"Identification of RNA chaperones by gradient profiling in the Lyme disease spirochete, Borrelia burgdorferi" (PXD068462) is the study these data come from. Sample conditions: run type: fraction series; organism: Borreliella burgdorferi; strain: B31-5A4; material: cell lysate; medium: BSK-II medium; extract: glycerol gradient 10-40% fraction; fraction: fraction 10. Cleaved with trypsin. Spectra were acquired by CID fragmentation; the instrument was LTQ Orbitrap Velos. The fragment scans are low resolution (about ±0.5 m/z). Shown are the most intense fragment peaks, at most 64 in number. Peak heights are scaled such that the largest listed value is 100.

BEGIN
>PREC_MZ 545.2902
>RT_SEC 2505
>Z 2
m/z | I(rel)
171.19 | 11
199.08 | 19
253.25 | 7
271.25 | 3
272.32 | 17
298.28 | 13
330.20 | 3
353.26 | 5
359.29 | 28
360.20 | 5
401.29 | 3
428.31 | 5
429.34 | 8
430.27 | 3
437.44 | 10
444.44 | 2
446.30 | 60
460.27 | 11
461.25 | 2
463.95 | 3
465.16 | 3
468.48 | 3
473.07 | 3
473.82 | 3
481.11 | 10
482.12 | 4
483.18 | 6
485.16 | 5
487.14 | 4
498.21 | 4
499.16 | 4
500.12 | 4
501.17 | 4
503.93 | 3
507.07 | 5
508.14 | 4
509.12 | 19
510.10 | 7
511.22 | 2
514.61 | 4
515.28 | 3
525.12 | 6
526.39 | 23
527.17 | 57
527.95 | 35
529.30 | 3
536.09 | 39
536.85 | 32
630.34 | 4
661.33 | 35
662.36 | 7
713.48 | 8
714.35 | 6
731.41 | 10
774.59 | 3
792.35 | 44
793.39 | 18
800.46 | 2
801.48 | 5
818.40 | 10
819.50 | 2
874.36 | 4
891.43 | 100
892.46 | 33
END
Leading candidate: VVVMNSTSPR
Estimated confidence: 98%
Lower-ranked matches: n/a
PTMs: none
Monoisotopic mass: 1088.5648 Da
Precursor mass error: +0.9 ppm
Share of listed intensity explained: 63%
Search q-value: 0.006
Neutral mass: 1088.566 Da
Order not fixed by the main ion series: N5-S6, P9-R10
Annotated peaks: y(8) = 891.43, y(8)(2+) = 446.30, y(7) = 792.35, p-18(2+) = 536.09, y(6) = 661.33, y(8) iso1 = 892.46, y(3) = 359.29, b(2) = 199.08, y(7) iso1 = 793.39, y(2) = 272.32, b(3) = 298.28, a(2) = 171.19, y(4) = 460.27, b(7) = 731.41, y(8)-18(2+) = 437.44, b(8) = 818.40, b(7)-18 = 713.48, b(4) = 429.34, y(6) iso1 = 662.36, b(8)-17 = 801.48, y(3) iso1 = 360.20, b(6) = 630.34, a(4) = 401.29, y(5)-18 = 529.30, a(5) = 515.28, b(8)-18 = 800.46, b(8) iso1 = 819.50, y(4) iso1 = 461.25